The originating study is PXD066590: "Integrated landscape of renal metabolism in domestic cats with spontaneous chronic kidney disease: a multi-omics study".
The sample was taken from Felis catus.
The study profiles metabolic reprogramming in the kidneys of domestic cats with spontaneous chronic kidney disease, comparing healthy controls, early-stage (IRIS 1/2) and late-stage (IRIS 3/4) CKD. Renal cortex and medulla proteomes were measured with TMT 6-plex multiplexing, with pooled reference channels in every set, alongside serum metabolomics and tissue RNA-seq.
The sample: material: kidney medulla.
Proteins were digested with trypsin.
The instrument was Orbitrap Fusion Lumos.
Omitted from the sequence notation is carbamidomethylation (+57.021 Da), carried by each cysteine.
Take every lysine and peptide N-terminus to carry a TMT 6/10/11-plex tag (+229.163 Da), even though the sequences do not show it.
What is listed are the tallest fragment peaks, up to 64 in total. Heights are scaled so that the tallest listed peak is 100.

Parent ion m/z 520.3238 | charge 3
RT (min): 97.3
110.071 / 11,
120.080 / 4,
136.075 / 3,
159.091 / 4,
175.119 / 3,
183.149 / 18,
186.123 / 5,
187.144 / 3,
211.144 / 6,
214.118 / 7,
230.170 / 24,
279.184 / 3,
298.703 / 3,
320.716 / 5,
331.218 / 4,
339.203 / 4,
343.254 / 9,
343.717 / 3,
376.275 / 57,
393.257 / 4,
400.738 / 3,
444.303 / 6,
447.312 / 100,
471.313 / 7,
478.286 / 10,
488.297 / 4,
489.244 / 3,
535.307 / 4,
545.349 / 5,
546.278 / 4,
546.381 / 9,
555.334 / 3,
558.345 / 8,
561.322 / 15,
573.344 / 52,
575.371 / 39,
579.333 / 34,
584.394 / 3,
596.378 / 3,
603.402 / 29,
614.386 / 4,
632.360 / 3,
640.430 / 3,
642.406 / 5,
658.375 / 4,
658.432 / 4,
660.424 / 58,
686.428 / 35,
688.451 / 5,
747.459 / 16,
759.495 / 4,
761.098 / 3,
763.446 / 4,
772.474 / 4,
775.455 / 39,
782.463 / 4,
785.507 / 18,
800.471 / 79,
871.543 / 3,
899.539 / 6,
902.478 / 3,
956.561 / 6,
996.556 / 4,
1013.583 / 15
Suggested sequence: ITEINVGGVAK
Posterior probability: 0.99
Error: -0.0 ppm | Share of listed intensity explained: 62% | Bond coverage: 10 of 10 | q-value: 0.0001 | From protein: Cordon-bleu ubiquitin-like domain-containing protein (COBLL1, A0ABI7ZK83) | Order not shown by the fragments: none
Fragment annotation: 376.275 y1, 447.312 y2, 546.381 y3, 603.402 y4, 660.424 y5, 759.495 y6, 343.254 b1, 444.303 b2, 573.344 b3, 686.428 b4, 800.471 b5, 899.539 b6, 956.561 b7, 1013.583 b8, 555.334 b3-H2O, 782.463 b5-H2O, 996.556 b8-NH3, 545.349 a3, 658.432 a4, 772.474 a5, 871.543 a6, 186.123 internal NV-CO, 214.118 internal NV, 230.170 cleaved tag